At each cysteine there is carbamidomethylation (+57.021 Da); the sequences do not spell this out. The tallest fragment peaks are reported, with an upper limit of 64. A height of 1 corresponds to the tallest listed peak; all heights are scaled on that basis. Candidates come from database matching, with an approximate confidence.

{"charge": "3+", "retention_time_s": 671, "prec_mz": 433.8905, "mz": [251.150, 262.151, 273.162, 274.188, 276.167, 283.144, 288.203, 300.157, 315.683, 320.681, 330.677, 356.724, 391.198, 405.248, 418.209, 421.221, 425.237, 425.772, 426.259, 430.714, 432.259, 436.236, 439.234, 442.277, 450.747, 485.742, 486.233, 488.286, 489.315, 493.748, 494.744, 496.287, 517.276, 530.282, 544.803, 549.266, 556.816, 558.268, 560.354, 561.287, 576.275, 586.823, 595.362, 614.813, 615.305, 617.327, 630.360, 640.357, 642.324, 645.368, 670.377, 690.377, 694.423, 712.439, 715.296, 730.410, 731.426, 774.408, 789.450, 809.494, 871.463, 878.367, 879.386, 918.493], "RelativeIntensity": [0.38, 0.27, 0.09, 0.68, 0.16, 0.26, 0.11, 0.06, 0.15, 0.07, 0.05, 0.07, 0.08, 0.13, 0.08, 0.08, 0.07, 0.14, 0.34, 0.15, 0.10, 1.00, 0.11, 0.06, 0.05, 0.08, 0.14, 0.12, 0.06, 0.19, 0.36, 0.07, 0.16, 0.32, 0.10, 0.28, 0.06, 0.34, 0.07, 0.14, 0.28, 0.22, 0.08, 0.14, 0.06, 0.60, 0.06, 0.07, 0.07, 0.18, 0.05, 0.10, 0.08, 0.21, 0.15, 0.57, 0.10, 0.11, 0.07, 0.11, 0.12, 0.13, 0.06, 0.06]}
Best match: ALEDPEKVNER
Estimated confidence: 99%
PTMs: none
Chemical formula: C54H90N16O21
Calculated monoisotopic mass: 1298.6466 Da
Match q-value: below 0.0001
Peak identities: 418.209 (y3), 436.236 (y7^2), 493.748 (y8^2), 517.276 (y4), 549.266 (y9-H2O^2), 558.268 (y9^2), 614.813 (y10^2), 645.368 (y5), 774.408 (y6), 871.463 (y7)

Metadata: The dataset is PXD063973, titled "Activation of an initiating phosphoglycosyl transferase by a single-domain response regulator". Sampled organism(s): Myxococcus xanthus DK 1622. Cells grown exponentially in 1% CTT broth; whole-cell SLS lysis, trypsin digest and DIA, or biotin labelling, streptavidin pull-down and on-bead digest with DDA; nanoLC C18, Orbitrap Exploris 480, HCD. Enzymatic digestion was performed using trypsin. Tandem mass spectra were obtained on Orbitrap Exploris 480 by means of HCD fragmentation.